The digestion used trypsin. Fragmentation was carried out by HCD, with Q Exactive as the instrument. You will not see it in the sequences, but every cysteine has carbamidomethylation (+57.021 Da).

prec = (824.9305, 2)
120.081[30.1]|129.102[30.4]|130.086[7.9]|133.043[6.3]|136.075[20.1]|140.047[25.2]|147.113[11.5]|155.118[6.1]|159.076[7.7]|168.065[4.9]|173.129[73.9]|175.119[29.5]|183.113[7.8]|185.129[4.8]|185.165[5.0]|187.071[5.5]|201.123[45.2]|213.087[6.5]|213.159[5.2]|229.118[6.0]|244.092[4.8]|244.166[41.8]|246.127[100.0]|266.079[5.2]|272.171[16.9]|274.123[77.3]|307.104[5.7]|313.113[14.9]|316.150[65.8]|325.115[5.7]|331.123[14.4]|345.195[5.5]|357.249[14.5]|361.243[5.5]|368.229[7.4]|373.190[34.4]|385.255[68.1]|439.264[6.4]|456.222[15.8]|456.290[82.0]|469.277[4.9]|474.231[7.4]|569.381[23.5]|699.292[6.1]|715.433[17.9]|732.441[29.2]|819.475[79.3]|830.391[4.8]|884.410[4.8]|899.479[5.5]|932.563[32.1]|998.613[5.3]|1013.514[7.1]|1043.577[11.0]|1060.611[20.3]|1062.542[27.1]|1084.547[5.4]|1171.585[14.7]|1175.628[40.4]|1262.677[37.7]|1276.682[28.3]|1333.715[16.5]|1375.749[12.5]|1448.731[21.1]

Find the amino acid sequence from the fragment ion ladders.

The precursor ion (m/z 824.9305, charge 2+) has a neutral mass of 1647.846 Da.

y ions: C-terminus first, starting mass water plus a proton (19.018):
y1 175.119: +156.101 = R
y3 385.255: +210.136 = possibly L/I + P
y4 456.290: +71.035 = A
y5 569.381: +113.091 = L/I
y6 732.441: +163.060 = Y
y7 819.475: +87.034 = S
y8 932.563: +113.088 = L/I
y9 1060.611: +128.048 = Q
y10 1175.628: +115.017 = D
y11 1262.677: +87.049 = S
y12 1333.715: +71.038 = A
y13 1448.731: +115.016 = D
Interval from the last y ion to the full peptide (MH+): 200.12 = possibly L/I + S, or T + V

b ions, from the N-terminus, starting at a proton (1.007):
b2 201.123: +200.116 = possibly L/I + S, or T + V
b3 316.150: +115.027 = D
b? 830.391: +514.241 = residues left unassigned

So far the sequence reads (200.116 Da)DASDQLSYLA(210.136 Da)R, with masses in place of the unread parts. Read L as L or I.

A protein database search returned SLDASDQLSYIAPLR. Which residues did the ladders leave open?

SL accounts for the 200.116 gap (calc. 200.116).
PL accounts for the 210.136 gap (calc. 210.137).
Peptide mass: 1647.847 Da (calculated).

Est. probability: 99%
Ion assignments: 456.290 is y4; 819.475 is y7; 173.129 is a2; 385.255 is y3; 316.150 is b3; 201.123 is b2; 1175.628 is y10; 1262.677 is y11; 932.563 is y8; 175.119 is y1; 732.441 is y6; 569.381 is y5; 1448.731 is y13; 1060.611 is y9; 136.075 is imm Y; 1333.715 is y12; 313.113 is internal-SDQ-H2O; 331.123 is internal-SDQ; 1043.577 is y9-NH3; 183.113 is b2-H2O; 159.076 is internal-AS; 368.229 is y3-NH3; 439.264 is y4-NH3; 699.292 is b7-H2O; 229.118 is internal-LD; 187.071 is internal-DA; 244.092 is internal-DQ; 830.391 is b8; 185.129 is internal-IA